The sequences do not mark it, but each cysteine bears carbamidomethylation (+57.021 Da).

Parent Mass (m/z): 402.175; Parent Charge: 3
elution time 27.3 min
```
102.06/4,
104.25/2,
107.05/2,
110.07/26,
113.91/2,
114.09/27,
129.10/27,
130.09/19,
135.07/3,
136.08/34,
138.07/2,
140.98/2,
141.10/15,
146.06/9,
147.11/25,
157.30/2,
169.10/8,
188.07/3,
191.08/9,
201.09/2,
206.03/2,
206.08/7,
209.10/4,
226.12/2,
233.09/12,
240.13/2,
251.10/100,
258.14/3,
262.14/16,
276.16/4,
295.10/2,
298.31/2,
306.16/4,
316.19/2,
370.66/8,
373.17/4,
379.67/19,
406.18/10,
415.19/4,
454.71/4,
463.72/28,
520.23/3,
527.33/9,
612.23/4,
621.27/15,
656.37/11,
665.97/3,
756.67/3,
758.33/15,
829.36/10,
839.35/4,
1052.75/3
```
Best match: DYPAHTEEDK (99%)
Formula: C51H73N13O21
Protein match: Regulator of microtubule dynamics protein 1 (RMDN1, Q96DB5)
Position in protein: 288-297
Residues whose order the peaks leave open: D1-Y2
Annotated peaks: Imm-E at 102.06 | Imm-H at 110.07 | y1-H2O at 129.10 | y1-NH3 at 130.09 | Imm-Y at 136.08 | internal PA-CO at 141.10 | y1 at 147.11 | internal PA at 169.10 | internal AH at 209.10 | a2 at 251.10 | y2 at 262.14 | internal PAH at 306.16 | y6-H2O²⁺ at 370.66 | y3-H2O at 373.17 | y6²⁺ at 379.67 | y7-H2O²⁺ at 406.18 | y7²⁺ at 415.19 | y8-H2O²⁺ at 454.71 | y8²⁺ at 463.72 | y4 at 520.23 | y5 at 621.27 | y6 at 758.33

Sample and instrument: Source organism: Homo sapiens. Recorded for this sample: method: Q Exactive, LC-MS/MS. The digestion used trypsin. The data were collected using HCD fragmentation.